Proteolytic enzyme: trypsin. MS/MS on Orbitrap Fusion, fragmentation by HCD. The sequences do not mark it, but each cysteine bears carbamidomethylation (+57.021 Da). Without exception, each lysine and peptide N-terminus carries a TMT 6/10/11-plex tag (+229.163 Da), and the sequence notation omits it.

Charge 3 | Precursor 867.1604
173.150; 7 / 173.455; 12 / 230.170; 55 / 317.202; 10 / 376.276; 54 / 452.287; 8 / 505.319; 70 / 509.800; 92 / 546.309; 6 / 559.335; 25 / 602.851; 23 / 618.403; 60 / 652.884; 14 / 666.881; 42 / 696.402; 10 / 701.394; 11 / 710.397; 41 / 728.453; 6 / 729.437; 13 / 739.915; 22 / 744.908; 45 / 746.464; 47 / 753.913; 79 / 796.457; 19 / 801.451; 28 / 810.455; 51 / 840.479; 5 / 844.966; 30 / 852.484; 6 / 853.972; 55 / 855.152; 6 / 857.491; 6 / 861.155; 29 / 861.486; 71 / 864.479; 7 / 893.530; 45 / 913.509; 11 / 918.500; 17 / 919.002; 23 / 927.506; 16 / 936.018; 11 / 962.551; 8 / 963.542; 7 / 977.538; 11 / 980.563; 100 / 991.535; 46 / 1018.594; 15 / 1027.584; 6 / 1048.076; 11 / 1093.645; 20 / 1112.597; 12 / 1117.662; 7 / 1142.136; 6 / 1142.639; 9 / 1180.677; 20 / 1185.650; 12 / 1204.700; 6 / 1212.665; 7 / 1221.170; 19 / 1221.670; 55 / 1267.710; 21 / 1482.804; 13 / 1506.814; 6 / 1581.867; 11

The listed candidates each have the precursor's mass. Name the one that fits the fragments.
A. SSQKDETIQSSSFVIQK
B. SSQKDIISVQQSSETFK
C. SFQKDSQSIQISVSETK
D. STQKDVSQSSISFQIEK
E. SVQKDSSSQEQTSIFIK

The answer is D. b and y ions with a match: 4 for A, 9 for B, 4 for C, 32 for D and 4 for E.

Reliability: near certain, 99%
Peak assignments:
* 980.563 = y6
* 509.800 = b5^2
* 753.913 = b10^2
* 861.486 = p-17^3
* 505.319 = y2
* 618.403 = y3
* 853.972 = b12^2
* 230.170 = tag ion
* 376.276 = y1
* 810.455 = b11^2
* 746.464 = y4
* 991.535 = b14^2
* 744.908 = b10-18^2
* 893.530 = y5
* 666.881 = b8^2
* 710.397 = b9^2
* 844.966 = b12-18^2
* 861.155 = p-18^3
* 801.451 = b11-18^2
* 559.335 = b6^2
* 919.002 = b13-18^2 13C
* 602.851 = b7^2
* 1267.710 = y9
* 1093.645 = y7
* 1180.677 = y8
* 918.500 = b13-18^2
* 927.506 = b13^2
* 1018.594 = b5
* 1482.804 = y11
* 729.437 = y4-17
* 1112.597 = b16^2
* 1581.867 = y12
* 1048.076 = b15^2
* 701.394 = b9-18^2
* 317.202 = b1
* 1142.639 = y16^2 13C
* 452.287 = b4^2
* 962.551 = y6-18
* 963.542 = y6-17
* 1117.662 = b6
* 728.453 = y4-18
* 546.309 = b3
* 1204.700 = b7
* 1027.584 = y14^2
* 1142.136 = y16^2
* 1506.814 = b10